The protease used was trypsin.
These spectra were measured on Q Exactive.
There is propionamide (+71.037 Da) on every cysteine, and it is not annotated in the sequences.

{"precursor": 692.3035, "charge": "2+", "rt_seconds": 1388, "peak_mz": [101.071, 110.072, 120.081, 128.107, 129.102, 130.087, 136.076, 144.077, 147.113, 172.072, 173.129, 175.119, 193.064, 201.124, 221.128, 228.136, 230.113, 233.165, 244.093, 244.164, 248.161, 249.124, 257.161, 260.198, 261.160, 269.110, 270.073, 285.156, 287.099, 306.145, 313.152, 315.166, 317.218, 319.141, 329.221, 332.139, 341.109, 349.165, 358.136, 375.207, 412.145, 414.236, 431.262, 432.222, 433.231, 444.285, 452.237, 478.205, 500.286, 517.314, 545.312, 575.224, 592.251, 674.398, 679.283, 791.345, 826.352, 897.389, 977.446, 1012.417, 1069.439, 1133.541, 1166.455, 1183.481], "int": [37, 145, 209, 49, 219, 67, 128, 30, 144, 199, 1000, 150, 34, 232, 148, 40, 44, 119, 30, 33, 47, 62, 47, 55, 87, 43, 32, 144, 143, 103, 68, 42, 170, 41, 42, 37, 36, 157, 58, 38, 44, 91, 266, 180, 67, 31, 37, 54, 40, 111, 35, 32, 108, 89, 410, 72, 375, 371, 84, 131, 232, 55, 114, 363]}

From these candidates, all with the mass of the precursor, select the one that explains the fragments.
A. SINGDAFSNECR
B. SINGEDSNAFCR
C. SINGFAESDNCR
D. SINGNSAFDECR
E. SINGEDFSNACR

Candidate A: SINGDAFSNECR.

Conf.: 99%
Identified fragments:
mz,ion
173.129,a2
679.283,y5
826.352,y6
897.389,y7
1183.481,y10
1069.439,y9
201.124,b2
120.081,Imm-F
172.072,internal NG
349.165,y2
175.119,y1
285.156,internal ING
287.099,internal NGD
1012.417,y8
1166.455,y10-NH3
592.251,y4
306.145,internal AFS
358.136,internal NGDA
478.205,y3
315.166,b3
228.136,internal IN
332.139,y2-NH3
575.224,y4-NH3
144.077,internal NG-CO
244.093,internal NE